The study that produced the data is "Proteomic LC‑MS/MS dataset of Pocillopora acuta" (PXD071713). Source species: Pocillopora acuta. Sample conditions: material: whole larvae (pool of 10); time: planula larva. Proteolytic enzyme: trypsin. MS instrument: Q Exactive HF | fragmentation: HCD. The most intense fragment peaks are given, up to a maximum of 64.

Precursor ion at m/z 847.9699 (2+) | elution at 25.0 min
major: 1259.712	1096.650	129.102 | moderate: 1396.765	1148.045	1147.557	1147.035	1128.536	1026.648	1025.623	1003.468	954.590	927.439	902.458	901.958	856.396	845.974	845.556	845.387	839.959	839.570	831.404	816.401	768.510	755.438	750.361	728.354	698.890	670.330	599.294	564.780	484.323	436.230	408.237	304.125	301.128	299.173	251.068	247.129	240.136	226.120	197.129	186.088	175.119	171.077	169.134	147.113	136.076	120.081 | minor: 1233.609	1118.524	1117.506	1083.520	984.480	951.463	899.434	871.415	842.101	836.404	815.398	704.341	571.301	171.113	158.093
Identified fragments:
mz,ion
175.12,y1 +R
484.32,y4 +PIV
768.51,y7 +GKV
1025.62,y10 +ADA
1096.65,y11 +A
1259.71,y12 +Y
1396.77,y13 +H
698.89,y13^2
755.44,y14^2 +L
186.09,b2 +NA
299.17,b3 +L
436.23,b4 +H
599.29,b5 +Y
670.33,b6 +A
856.40,b8 +AD
927.44,b9 +A
158.09,a2
408.24,a4
571.30,a5
899.43,a9
169.13,int(VP-CO)
197.13,int(VP)
301.13,int(HY)
136.08,imm. Y
Top hit: NALHYAADAGKVPIVR
Posterior probability: 99%
PTMs: none; Formula: C76H123N23O21; Calculated mass: 1693.9264 Da; Precursor error: -0.7 ppm; Intensity explained: 49%; Bonds covered: 9 of 15; Source protein: Uncharacterized protein (pdam_00013787, A0A3M6UFL9); Protein positions: 39-54; Neutral mass: 1693.925 Da; Order taken from the database: N1-A2, A7-D8, G10-V12, P13-V15